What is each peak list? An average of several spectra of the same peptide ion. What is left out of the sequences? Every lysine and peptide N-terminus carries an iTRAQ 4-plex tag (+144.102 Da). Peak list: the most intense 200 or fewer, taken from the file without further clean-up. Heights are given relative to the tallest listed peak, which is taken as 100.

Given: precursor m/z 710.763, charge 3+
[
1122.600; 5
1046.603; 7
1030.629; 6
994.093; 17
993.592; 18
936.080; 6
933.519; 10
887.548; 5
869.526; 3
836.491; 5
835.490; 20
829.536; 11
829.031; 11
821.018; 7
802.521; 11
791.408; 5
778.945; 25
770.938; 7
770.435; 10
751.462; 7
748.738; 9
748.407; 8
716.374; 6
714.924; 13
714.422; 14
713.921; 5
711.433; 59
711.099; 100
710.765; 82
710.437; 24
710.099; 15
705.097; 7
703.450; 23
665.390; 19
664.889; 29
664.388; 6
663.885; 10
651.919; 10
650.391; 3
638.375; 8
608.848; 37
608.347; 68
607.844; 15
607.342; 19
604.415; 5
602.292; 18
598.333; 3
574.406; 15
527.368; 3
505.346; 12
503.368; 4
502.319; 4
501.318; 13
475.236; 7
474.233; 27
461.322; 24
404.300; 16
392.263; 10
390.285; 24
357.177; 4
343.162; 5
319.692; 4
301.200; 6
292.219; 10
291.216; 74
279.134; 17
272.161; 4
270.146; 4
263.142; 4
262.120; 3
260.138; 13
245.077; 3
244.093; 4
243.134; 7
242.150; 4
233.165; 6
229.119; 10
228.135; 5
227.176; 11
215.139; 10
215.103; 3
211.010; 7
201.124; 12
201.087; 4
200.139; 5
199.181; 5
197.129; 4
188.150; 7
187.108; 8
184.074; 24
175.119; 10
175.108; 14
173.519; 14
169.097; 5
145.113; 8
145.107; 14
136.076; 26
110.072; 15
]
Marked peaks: 291.216 -> y1 | 390.285 -> y2 | 461.322 -> y3 | 574.406 -> y4 | 703.450 -> y5 | 802.521 -> y6 | 1030.629 -> y8 | 651.919 -> y9^2 | 829.031 -> y12^2 | 936.080 -> y14^2 | 260.138 -> b1 | 474.233 -> b3 | 602.292 -> b4 | 608.347 -> b8^2 | 664.889 -> b9^2 | 714.422 -> b10^2 | 778.945 -> b11^2 | 835.490 -> b12^2 | 770.435 -> b11-NH3^2 | 705.097 -> parent-NH3^3 | 710.765 -> parent^3 | 187.108 -> int VD-CO | 199.181 -> int II-CO | 201.124 -> int DL-CO | 215.103 -> int VD | 215.139 -> int EI-CO | 227.176 -> int II | 229.119 -> int DL | 242.150 -> int QI | 243.134 -> int EI | 244.093 -> int DQ | 343.162 -> int VDQ | 357.177 -> int DQI | 501.318 -> int IKD | 145.107 -> cleaved tag | 292.219 -> y1 isotope | 475.236 -> b3 isotope | 502.319 -> int IKD isotope | 608.848 -> b8^2 isotope | 665.390 -> b9^2 isotope | 711.099 -> parent^3 isotope | 711.433 -> parent^3 2nd isotope | 714.924 -> b10^2 isotope | 770.938 -> b11-NH3^2 isotope | 829.536 -> y12^2 isotope
Match: DVDQIIKDLVEIAVK (prob. 99%)
Mods: only the fixed ones; Chemical formula: C88[13C]9H168N21[15N]3O28; Theoretical neutral mass: 2129.2673 Da; Share of listed intensity explained: 66%; Backbone bonds with an ion: 12 of 14

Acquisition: The sample under study is from Plasmodium falciparum. Frag. method: HCD.